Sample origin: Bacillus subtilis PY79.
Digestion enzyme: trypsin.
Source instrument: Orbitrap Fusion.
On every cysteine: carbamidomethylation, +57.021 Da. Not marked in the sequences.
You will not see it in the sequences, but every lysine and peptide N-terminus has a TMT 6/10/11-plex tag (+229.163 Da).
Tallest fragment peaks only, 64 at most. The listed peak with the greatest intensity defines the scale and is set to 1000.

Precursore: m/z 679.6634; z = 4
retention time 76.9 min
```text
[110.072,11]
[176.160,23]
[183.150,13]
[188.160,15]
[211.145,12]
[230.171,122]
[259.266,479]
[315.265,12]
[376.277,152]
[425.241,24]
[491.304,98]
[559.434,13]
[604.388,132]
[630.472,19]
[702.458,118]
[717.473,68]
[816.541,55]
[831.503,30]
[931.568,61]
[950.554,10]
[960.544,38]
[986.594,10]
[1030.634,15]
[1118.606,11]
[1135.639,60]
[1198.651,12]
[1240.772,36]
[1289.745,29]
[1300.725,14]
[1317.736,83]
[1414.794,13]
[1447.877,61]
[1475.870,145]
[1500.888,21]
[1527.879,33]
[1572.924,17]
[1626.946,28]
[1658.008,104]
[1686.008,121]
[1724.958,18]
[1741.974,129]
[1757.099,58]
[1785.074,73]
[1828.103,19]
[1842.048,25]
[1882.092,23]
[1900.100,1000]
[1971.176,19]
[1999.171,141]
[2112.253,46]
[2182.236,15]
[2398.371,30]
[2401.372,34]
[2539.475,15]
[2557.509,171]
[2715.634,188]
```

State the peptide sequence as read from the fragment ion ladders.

Precursor m/z 679.6634 at 4+ works out to 2714.624 Da neutral mass.

y series, read from the C-terminus, beginning at water plus a proton (19.018):
y1 376.277: +357.259 = K(+229.16)
y2 491.304: +115.027 = D
y3 604.388: +113.084 = L/I
y4 717.473: +113.085 = L/I
y5 816.541: +99.068 = V
y6 931.568: +115.027 = D
y7 1030.634: +99.066 = V
y9 1240.772: +210.138 = a gap that fits L/I + P (order open)
Remainder from the last y ion to MH+: 1474.86 = an open gap

Starting from a proton (1.007), the b series reads from the N-terminus:
b2 702.458: +701.451 = a gap that fits D + K(+229.16), after taking off the terminal +229.16 (order open)
b3 831.503: +129.045 = E
b4 960.544: +129.041 = E
b6 1118.606: +158.062 = a gap that fits A + S, or G + T (order open)
b7 1475.870: +357.264 = K(+229.16)
b8 1572.924: +97.054 = P
b9 1686.008: +113.084 = L/I
b10 1785.074: +99.066 = V
b11 1900.100: +115.026 = D
b12 1999.171: +99.071 = V
b13 2112.253: +113.082 = L/I
Subtract the last b ion from the whole peptide (MH+, less water): 585.37 = an open gap

So far the sequence reads [701.451]EE[158.062]KPLVDVLLDK, with masses in place of the unread parts. L is written for L/I.

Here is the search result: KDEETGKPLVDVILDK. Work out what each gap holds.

701.451 Da is [+229.1629]-K[+229.1629]D, whose residues add up to 701.448.
158.062 Da is TG, whose residues add up to 158.069.
The whole peptide comes to 2714.624 Da, against 2714.624 measured.

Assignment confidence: 99%
Interpreted peaks:
376.28  y1+
491.30  y2+
604.39  y3+
717.47  y4+
816.54  y5+
931.57  y6+
1030.63  y7+
1240.77  y9+
702.46  b2+
831.50  b3+
960.54  b4+
1118.61  b6+
1475.87  b7+
1572.92  b8+
1686.01  b9+
1785.07  b10+
1900.10  b11+
950.55  b11++
1999.17  b12+
2112.25  b13+
1882.09  b11-H2O+
559.43  a1+
1447.88  a7+
1658.01  a9+
1971.18  a12+
2715.63  prec+
183.15  internal PL-CO
211.15  internal PL
425.24  internal PLVD
230.17  tag ion